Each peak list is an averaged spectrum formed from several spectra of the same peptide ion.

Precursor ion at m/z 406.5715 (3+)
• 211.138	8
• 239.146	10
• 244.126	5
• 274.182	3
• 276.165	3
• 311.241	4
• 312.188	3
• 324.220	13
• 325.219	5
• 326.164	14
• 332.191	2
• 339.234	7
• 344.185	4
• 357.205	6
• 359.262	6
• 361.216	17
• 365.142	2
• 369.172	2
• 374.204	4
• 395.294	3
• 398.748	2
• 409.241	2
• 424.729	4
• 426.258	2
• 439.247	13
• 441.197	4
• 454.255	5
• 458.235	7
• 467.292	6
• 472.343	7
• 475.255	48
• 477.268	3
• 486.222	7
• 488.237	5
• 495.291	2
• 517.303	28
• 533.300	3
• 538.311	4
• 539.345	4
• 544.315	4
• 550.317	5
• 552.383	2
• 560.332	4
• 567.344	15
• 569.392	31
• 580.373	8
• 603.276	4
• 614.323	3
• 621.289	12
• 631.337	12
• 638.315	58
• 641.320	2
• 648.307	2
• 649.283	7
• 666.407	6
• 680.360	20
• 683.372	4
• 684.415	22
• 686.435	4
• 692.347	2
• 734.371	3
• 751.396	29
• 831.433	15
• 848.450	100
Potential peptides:
  LQKPIYNSVR (prob. 99%)
Theoretical neutral mass: 1216.6928 Da
Share of listed intensity explained: 49%
Residues the ladder does not order: L1-K3, V9-R10
Labelled peaks: 211.138: int PI, 274.182: y2, 339.234: int KPI, 344.185: y3-NH3, 361.216: y3, 365.142: int YNS, 374.204: int PIY, 424.729: y7++, 467.292: b4, 475.255: y4, 488.237: int PIYN, 552.383: a5, 580.373: b5, 621.289: y5-NH3, 638.315: y5, 734.371: y6-NH3, 751.396: y6, 848.450: y7

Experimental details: Source species: Zea mays. Fragmentation type: CID.